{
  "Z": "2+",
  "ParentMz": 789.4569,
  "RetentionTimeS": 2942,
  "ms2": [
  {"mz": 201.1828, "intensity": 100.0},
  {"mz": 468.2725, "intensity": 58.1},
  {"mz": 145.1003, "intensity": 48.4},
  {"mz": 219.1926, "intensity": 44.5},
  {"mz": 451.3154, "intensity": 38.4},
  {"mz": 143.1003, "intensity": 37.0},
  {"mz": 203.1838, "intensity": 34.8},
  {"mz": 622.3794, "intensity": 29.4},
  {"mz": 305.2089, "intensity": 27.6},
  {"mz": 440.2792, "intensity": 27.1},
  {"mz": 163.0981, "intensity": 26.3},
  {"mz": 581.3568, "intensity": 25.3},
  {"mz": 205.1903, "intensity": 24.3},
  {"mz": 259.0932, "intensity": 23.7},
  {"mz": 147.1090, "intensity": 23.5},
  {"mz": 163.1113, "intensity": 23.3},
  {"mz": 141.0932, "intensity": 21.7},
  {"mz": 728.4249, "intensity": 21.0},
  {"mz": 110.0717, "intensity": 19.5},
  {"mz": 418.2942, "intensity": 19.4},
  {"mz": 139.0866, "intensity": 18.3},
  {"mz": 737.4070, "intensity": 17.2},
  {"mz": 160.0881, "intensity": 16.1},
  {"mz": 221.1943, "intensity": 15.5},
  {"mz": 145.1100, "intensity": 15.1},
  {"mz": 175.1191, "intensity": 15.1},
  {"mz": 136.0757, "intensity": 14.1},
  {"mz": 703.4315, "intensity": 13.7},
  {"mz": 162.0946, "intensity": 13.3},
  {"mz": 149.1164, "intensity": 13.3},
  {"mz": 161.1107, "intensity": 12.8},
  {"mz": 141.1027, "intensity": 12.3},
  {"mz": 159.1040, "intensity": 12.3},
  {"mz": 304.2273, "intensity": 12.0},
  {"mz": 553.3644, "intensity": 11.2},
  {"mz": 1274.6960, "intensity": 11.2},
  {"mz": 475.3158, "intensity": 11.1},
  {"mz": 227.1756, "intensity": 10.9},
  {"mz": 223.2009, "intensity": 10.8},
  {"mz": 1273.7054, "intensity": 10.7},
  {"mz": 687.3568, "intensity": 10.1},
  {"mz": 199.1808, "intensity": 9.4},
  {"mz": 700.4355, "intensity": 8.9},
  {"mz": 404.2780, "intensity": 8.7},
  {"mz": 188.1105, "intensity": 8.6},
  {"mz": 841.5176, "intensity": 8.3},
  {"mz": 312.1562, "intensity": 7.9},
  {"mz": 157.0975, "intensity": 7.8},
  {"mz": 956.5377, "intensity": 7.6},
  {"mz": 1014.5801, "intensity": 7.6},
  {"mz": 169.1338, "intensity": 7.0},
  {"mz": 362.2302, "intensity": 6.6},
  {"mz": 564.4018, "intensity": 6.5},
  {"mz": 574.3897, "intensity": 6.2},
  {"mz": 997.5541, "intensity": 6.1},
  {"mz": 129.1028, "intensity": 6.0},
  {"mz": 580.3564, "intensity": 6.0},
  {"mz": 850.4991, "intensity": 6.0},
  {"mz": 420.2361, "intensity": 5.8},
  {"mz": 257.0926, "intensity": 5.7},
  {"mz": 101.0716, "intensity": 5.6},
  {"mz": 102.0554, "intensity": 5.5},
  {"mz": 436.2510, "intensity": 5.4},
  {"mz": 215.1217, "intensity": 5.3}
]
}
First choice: [iTRAQ8plex]-YLFLN[Deamidated]GNK[iTRAQ8plex]
Probability correct: 99%
Alternative assignments: none
Modified residues: an iTRAQ 8-plex tag on the N-terminus, deamidation on N5 and an iTRAQ 8-plex tag on K8 | Precursor error: -5.2 ppm | Bond coverage: 6 of 7 | Protein match: Leucine-rich alpha-2-glycoprotein (LRG1, P02750) | Organism: Homo sapiens | Precursor neutral mass: 1576.899 Da | Order not fixed by the main ion series: G6-N7
Annotated peaks: {"451.3154": "y(1)+", "622.3794": "y(3)+", "737.4070": "y(4)+", "850.4991": "y(5)+", "997.5541": "y(6)+", "468.2725": "b(1)+", "581.3568": "b(2)+", "728.4249": "b(3)+", "841.5176": "b(4)+", "956.5377": "b(5)+", "440.2792": "a(1)+", "553.3644": "a(2)+", "700.4355": "a(3)+", "136.0757": "Y immonium", "305.2089": "intact tag"}

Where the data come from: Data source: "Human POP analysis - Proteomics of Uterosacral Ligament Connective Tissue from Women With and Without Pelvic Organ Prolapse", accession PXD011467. Taxon: Homo sapiens. Sample conditions: material: uterosacral ligament connective tissue. The digestion used trypsin. Instrument | Q Exactive.